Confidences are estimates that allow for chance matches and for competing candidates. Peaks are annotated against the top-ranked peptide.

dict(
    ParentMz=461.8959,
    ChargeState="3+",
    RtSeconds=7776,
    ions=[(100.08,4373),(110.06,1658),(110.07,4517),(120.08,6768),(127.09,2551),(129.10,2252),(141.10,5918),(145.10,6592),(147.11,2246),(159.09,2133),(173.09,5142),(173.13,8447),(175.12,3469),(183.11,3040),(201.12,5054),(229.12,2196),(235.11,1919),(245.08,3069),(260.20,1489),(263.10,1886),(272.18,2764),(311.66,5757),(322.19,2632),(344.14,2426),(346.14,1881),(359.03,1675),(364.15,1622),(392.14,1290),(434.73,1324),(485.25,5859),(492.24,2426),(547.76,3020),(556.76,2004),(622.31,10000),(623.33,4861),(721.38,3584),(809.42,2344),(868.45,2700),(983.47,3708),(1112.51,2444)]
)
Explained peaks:
immonium H: 110.07
immonium F: 120.08
a2: 145.10
b2: 173.09
int TV-CO: 173.13
y1: 175.12
int TV-H2O: 183.11
int TV: 201.12
int VE: 229.12
int DF-CO: 235.11
int ED: 245.08
int DF: 263.10
y4++: 311.66
y2: 322.19
int VED: 344.14
int EDF: 392.14
y6++: 434.73
y3: 485.25
y7++: 492.24
y8-H2O++: 547.76
y8++: 556.76
y4: 622.31
y5: 721.38
y6: 868.45
y7: 983.47
y8: 1112.51
Plausible peptides: {"ATVEDFVHYFR": 0.99}
Modifications: none
Elemental formula: C65H90N16O18
Theoretical neutral mass: 1382.6619 Da
Matched intensity: 73%
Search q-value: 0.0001
Measured neutral mass: 1382.666 Da
Order not fixed by the main ion series: A1-T2

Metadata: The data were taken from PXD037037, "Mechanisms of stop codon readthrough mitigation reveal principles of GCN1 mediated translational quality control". Species in the dataset: Caenorhabditis elegans and Homo sapiens. The proteins had been digested by trypsin. For these measurements the instrument was Q Exactive HF and fragmentation was done by HCD.